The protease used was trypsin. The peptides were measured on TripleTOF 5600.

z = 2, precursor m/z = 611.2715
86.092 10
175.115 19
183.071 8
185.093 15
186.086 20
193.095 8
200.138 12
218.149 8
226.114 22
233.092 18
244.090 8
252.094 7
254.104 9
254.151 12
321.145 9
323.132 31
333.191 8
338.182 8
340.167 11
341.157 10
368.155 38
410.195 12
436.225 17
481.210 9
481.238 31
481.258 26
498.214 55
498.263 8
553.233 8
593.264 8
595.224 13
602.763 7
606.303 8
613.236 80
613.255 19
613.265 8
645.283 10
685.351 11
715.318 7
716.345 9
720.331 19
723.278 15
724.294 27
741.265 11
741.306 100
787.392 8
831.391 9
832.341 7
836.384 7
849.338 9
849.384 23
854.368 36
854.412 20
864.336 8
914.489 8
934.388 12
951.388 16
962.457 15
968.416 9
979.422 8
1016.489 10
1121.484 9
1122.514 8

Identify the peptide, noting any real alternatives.
(pyro)-QAANLQDC(cam)YR, very high, 99%

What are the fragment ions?
186.086 internal-AN; 226.114 a3; 244.090 internal-QD; 338.182 y2; 368.155 b4; 481.238 b5; 498.214 y3; 595.224 y4-H2O; 602.763 precursor-NH3++; 613.236 y4; 723.278 y5-H2O; 741.306 y5; 836.384 y6-H2O; 854.368 y6; 951.388 y7-NH3; 968.416 y7

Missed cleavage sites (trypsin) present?
No missed cleavages.

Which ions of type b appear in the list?
b4 and b5.